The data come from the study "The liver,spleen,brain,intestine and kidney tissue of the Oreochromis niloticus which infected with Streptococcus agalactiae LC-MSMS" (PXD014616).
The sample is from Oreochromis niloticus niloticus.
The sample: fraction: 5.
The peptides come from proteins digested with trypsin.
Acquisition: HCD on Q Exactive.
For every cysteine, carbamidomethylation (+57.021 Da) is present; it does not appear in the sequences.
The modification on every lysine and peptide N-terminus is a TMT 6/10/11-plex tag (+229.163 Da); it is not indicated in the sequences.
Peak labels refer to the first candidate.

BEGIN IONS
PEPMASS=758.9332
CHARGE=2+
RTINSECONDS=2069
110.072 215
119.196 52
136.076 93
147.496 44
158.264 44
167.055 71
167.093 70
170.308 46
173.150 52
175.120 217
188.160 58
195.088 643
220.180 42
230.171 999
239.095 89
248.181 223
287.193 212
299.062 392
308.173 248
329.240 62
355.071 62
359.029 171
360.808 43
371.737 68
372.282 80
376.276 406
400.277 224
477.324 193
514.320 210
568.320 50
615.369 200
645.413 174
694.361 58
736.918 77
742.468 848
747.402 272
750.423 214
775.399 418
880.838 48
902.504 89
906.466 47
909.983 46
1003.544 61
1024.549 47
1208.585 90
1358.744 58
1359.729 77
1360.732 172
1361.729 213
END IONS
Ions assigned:
y(1) 376.28
y(2) 477.32
y(4) 645.41
y(5) 742.47
y(5)^2 371.74
y(6) 902.50
y(7) 1003.54
b(1) 287.19
b(2) 400.28
b(3) 514.32
b(4) 615.37
b(5) 775.40
a(2) 372.28
a(5) 747.40
p-NH3^2 750.42
whole tag 230.17
First choice: GLNTCPPATK (0.99)
Modified residues: only the fixed ones | Mass error: +2.2 ppm | Matched intensity: 54% | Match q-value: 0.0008 | Source protein: Methionine--tRNA ligase, cytoplasmic (MARS1, A0A669BC95) | Organism: Oreochromis niloticus | Neutral mass: 1515.852 Da